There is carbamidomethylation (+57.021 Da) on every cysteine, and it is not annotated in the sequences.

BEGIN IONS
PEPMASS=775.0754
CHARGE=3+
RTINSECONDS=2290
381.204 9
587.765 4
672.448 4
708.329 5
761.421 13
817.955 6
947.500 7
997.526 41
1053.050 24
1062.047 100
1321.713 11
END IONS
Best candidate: TVETEELTVEERNLLSVAYK, probability 90%
Molecular formula: C101H167N25O37; Monoisotopic mass: 2322.1955 Da; Precursor error: +3.8 ppm; Explained intensity: 87%; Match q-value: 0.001; Order taken from the database: T1-V2, T4-E6, T8-V9, E10-K20
Fragment annotation:
y13++ 761.421
y14++ 817.955
y17++ 997.526
y18-H2O++ 1053.050
y18++ 1062.047
y11 1321.713

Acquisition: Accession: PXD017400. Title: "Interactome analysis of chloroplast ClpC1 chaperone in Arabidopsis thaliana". The sample was obtained from Arabidopsis thaliana. Sample details: material: rosette leaf, StrepTactin affinity eluate. Protease used: trypsin. These spectra were measured on Q Exactive.